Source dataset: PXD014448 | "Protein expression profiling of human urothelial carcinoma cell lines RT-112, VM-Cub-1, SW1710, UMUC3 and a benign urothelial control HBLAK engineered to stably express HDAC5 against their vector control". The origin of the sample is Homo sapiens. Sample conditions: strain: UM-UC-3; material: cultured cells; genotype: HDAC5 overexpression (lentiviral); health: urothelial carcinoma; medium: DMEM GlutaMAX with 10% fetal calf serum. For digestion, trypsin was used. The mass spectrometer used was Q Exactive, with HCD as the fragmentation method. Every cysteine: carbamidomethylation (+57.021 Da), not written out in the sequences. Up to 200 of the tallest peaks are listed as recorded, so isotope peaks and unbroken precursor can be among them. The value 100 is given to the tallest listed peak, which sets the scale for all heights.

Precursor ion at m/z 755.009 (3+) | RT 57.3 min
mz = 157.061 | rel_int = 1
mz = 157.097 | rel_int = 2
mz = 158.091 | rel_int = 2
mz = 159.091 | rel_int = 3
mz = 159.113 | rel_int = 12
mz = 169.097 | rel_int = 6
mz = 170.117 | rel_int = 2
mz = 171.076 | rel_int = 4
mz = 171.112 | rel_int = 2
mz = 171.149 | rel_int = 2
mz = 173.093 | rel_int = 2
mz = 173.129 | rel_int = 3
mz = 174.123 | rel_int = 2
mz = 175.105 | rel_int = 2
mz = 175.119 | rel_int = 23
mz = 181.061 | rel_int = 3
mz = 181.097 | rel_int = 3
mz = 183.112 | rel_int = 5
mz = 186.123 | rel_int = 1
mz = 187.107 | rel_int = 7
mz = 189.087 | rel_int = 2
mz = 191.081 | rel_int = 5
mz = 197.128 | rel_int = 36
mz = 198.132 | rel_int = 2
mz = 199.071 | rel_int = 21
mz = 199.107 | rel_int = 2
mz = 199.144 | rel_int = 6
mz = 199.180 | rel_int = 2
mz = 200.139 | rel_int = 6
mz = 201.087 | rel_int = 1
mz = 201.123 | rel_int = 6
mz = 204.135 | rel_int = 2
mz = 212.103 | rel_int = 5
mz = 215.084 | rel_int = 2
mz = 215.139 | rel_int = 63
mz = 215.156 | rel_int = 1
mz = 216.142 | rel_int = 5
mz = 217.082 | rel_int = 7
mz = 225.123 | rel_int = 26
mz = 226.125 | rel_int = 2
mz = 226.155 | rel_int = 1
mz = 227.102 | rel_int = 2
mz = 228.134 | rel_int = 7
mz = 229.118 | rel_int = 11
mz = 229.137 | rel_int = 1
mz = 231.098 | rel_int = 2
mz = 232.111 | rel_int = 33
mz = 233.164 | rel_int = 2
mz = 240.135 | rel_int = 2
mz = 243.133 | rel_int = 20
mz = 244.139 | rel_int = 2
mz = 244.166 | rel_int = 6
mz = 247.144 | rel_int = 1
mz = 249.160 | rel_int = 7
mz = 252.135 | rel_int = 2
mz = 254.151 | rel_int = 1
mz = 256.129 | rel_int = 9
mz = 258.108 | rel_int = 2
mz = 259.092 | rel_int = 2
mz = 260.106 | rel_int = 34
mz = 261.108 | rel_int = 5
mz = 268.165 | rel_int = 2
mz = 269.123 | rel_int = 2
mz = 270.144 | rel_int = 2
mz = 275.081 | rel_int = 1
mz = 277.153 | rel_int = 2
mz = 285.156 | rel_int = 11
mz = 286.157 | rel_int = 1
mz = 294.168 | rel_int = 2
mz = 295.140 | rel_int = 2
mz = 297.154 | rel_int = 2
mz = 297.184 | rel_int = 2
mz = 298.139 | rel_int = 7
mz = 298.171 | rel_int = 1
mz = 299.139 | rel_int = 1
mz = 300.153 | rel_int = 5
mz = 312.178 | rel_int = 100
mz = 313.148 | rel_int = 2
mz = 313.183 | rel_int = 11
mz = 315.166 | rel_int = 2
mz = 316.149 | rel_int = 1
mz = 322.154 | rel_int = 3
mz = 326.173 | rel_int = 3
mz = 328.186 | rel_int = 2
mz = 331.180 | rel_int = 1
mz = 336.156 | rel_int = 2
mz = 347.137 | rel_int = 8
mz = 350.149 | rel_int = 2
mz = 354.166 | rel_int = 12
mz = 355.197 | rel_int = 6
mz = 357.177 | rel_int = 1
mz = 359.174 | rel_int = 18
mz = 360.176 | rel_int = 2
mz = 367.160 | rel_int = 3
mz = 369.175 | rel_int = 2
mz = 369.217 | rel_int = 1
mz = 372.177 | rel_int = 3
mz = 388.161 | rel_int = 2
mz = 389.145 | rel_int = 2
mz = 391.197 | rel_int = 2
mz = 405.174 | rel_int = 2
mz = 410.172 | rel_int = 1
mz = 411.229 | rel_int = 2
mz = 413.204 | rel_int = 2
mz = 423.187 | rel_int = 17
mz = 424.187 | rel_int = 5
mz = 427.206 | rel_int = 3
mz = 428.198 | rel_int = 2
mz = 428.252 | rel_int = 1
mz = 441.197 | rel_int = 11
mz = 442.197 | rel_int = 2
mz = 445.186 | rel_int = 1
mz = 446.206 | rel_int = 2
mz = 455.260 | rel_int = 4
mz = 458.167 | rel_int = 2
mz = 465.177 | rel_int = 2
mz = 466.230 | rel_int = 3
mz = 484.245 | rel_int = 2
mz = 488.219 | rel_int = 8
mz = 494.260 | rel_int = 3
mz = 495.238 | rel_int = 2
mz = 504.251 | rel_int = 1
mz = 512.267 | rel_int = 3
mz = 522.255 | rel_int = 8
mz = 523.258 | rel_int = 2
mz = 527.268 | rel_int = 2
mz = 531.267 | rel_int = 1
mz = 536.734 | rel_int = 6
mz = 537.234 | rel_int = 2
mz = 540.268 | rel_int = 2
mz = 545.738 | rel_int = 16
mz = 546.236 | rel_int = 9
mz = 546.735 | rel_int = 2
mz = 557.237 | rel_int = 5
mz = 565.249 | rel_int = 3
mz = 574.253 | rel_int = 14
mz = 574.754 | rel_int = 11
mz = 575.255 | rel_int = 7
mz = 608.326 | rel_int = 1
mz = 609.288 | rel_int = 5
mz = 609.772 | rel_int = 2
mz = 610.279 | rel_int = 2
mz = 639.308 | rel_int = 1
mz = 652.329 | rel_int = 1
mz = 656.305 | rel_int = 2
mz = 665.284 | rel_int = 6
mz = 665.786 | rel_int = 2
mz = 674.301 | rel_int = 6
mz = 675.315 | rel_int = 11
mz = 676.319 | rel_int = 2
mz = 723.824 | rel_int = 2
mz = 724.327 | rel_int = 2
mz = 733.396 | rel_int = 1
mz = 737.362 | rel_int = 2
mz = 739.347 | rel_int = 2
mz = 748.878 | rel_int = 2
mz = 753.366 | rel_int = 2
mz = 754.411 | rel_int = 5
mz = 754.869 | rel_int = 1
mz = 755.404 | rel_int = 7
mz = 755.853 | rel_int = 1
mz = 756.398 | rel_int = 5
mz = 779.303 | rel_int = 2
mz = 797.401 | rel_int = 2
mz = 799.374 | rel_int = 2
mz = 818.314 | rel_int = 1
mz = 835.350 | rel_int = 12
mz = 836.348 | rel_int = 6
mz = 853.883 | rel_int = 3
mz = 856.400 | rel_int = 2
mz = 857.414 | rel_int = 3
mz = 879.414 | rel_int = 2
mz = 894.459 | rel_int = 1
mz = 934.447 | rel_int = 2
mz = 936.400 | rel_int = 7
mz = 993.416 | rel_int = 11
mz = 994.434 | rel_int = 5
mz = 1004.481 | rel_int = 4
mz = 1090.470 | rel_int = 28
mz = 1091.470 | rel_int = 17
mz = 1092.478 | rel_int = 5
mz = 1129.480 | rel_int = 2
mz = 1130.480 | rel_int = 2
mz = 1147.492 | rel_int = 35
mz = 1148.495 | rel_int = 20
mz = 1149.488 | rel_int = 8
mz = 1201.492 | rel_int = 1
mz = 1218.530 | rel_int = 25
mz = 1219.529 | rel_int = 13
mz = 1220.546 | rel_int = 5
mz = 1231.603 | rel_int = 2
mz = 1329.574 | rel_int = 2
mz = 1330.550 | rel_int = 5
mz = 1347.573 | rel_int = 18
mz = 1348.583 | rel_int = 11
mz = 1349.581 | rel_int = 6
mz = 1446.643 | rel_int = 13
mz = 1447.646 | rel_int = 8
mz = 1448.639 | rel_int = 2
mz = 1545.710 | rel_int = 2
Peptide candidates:
1. ELESVCVVEAGPGTCTFDHR (99%)
Elemental formula: C94H147N27O34S2; Monoisotopic mass: 2262.0045 Da; Cleavages seen: 15 of 19; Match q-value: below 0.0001; Source protein: 2',5'-phosphodiesterase 12 (PDE12, Q6L8Q7); Observed mass: 2262.005 Da; Order not shown by the fragments: E1-L2, S4-C6, T16-F17
Labelled peaks:
| m/z | ion |
|---|---|
| 158.091 | y1-NH3 |
| 159.113 | internal-SV-CO |
| 169.097 | internal-SV-H2O |
| 171.149 | internal-VV-CO |
| 173.093 | internal-EA-CO |
| 175.119 | y1 |
| 187.107 | internal-SV |
| 189.087 | internal-ES-CO |
| 199.071 | internal-ES-H2O |
| 199.144 | internal-VV |
| 201.087 | internal-EA |
| 201.123 | internal-VE-CO |
| 212.103 | internal-GPG |
| 215.139 | a2 |
| 216.142 | a2 isotope |
| 217.082 | internal-ES |
| 225.123 | b2-H2O |
| 226.125 | b2-H2O isotope |
| 229.118 | internal-VE |
| 232.111 | internal-VC-CO |
| 243.133 | b2 |
| 244.139 | b2 isotope |
| 256.129 | internal-PGT |
| 258.108 | internal-EAG |
| 260.106 | internal-VC |
| 261.108 | internal-VC isotope |
| 294.168 | y2-H2O |
| 298.139 | internal-ESV-H2O |
| 300.153 | internal-VEA |
| 312.178 | y2 |
| 313.148 | internal-GPGT |
| 313.183 | y2 isotope |
| 316.149 | internal-ESV |
| 328.186 | internal-VVE |
| 347.137 | internal-SVC |
| 354.166 | b3-H2O |
| 357.177 | internal-VEAG |
| 359.174 | internal-VCV |
| 360.176 | internal-VCV isotope |
| 372.177 | b3 |
| 410.172 | y3-NH3 |
| 427.206 | y3 |
| 441.197 | b4-H2O |
| 442.197 | b4-H2O isotope |
| 446.206 | internal-SVCV |
| 488.219 | internal-CVVE |
| 536.734 | y9-H2O^2+ |
| 537.234 | y9-H2O^2+ isotope |
| 540.268 | b5-H2O |
| 545.738 | y9^2+ |
| 546.236 | y9^2+ isotope |
| 546.735 | y9^2+ 2nd isotope |
| 565.249 | y10-H2O^2+ |
| 574.253 | y10^2+ |
| 574.754 | y10^2+ isotope |
| 575.255 | y10^2+ 2nd isotope |
| 609.772 | y11^2+ |
| 610.279 | y11^2+ isotope |
| 665.284 | y12-H2O^2+ |
| 665.786 | y12-H2O^2+ isotope |
| 674.301 | y18^3+ |
| 675.315 | y5 |
| 676.319 | y5 isotope |
| 723.824 | y13^2+ |
| 724.327 | y13^2+ isotope |
| 799.374 | b7-H2O |
| 818.314 | y6-NH3 |
| 835.350 | y6 |
| 836.348 | y6 isotope |
| 936.400 | y7 |
| 993.416 | y8 |
| 1090.470 | y9 |
| 1091.470 | y9 isotope |
| 1092.478 | y9 2nd isotope |
| 1129.480 | y10-H2O |
| 1130.480 | y10-H2O isotope |
| 1147.492 | y10 |
| 1148.495 | y10 isotope |
| 1201.492 | y11-NH3 |
| 1218.530 | y11 |
| 1219.529 | y11 isotope |
| 1329.574 | y12-H2O |
| 1330.550 | y12-NH3 |
| 1347.573 | y12 |
| 1348.583 | y12 isotope |
| 1349.581 | y12 2nd isotope |
| 1446.643 | y13 |
| 1447.646 | y13 isotope |
| 1448.639 | y13 2nd isotope |
| 1545.710 | y14 |